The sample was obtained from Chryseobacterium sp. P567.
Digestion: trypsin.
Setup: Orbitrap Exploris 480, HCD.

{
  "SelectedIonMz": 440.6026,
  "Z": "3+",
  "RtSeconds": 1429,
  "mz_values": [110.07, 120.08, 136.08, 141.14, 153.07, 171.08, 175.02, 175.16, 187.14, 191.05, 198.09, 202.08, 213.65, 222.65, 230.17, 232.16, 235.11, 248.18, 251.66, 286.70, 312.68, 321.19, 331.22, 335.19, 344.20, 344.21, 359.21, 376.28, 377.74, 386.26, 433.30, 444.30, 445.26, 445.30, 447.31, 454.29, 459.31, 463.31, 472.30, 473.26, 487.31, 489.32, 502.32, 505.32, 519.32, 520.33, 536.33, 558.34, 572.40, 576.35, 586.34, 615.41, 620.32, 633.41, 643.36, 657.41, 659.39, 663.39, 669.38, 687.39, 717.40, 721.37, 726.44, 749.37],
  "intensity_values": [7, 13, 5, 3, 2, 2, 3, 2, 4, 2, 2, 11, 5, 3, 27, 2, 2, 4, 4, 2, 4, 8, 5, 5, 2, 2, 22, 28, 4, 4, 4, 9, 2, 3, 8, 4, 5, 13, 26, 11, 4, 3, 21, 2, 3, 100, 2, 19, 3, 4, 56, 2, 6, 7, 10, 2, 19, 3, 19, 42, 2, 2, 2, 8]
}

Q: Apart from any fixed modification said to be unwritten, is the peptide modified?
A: Yes. Modification entry: a TMT 6/10/11-plex tag on the N-terminus and a TMT 6/10/11-plex tag on K8.

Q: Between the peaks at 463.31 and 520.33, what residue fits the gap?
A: Observed 57.02, residue mass 57.02, matched to glycine (G).

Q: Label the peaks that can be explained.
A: y1 376.28; y2 463.31; y2++ 232.16; y3 520.33; y4 633.41; b1 359.21; b2 472.30; b3 586.34; b4 687.39; y2-H2O 445.30; y3-H2O 502.32; y3-H2O++ 251.66; b2-H2O 454.29; b4-H2O 669.38; a1 331.22; a2 444.30; a3 558.34; a4 659.39; intact tag 230.17

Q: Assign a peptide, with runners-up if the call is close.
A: {"(tmt)-EINTLGSK(tmt)": 0.99}

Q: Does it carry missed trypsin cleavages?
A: No missed cleavages.

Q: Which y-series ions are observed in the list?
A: y1, y2, y3 and y4.

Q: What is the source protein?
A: YicC family protein (EG352_11420, A0A1Z3W4G9, Chryseobacterium indologenes), residues 250 to 257; it is shared, with other genes numbering 4.

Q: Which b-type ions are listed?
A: b1, b2, b3 and b4.